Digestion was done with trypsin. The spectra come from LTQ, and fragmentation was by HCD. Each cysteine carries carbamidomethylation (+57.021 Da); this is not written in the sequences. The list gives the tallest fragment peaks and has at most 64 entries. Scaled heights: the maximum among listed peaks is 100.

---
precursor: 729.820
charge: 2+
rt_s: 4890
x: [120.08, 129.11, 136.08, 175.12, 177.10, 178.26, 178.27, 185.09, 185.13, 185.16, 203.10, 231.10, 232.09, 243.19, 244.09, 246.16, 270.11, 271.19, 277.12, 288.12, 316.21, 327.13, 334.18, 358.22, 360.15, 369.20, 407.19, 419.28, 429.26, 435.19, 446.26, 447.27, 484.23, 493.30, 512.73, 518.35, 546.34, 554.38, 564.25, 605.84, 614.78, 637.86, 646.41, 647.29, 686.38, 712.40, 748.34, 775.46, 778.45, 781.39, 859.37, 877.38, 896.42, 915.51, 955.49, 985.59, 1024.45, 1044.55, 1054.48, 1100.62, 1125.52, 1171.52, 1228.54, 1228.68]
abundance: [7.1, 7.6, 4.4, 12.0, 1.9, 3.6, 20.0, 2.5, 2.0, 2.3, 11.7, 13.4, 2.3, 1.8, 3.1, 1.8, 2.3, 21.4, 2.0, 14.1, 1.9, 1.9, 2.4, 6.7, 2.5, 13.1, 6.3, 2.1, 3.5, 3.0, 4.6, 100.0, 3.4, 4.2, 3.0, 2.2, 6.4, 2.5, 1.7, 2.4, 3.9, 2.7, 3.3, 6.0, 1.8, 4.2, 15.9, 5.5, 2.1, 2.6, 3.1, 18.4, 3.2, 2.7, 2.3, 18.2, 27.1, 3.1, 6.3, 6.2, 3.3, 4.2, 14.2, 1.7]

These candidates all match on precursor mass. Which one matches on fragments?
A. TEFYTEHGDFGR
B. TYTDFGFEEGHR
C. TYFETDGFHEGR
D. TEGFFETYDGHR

Selected: D, TEGFFETYDGHR.

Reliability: very strong
Annotation: 120.08 (imm(F)); 136.08 (imm(Y)); 175.12 (y1); 203.10 (a2); 231.10 (b2); 270.11 (b3-H2O); 288.12 (b3); 369.20 (y3); 407.19 (a4); 435.19 (b4); 484.23 (y4); 512.73 (y8^2+); 564.25 (b5-H2O); 614.78 (y10^2+); 647.29 (y5); 748.34 (y6); 859.37 (y7-H2O); 877.38 (y7); 1024.45 (y8); 1171.52 (y9); 1228.54 (y10)